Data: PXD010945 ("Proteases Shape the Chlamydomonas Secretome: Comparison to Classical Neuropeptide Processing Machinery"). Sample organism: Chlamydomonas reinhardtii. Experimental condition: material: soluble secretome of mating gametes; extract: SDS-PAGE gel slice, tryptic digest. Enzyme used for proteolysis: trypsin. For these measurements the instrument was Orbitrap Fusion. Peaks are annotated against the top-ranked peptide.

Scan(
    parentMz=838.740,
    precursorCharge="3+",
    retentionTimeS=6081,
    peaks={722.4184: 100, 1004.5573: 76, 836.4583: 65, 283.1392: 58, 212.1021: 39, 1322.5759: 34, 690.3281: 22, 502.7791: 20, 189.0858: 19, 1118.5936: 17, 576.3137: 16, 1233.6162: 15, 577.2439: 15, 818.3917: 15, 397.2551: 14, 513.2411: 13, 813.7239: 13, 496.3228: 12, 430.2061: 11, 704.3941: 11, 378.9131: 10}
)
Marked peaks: y3 +HLK (397.2551) | y4 +V (496.3228) | y6 +PE (722.4184) | y7 +N (836.4583) | y9 +PA (1004.5573) | y9^2 (502.7791) | y10 +N (1118.5936) | y11 +D (1233.6162) | b2 +ST (189.0858) | PN internal (212.1021) | PNA internal (283.1392) | PNAF internal (430.2061) | PEVHL internal (576.3137) | PNAFM[Oxidation] internal (577.2439) | PNAFM[Oxidation]L internal (690.3281)
Plausible peptides:
1. STPNAFM[Oxidation]LQQFDNPANPEVHLK | 90%
Mods: oxidation on M7
Formula: C111H168N30O35S
Calculated mass: 2513.2009 Da
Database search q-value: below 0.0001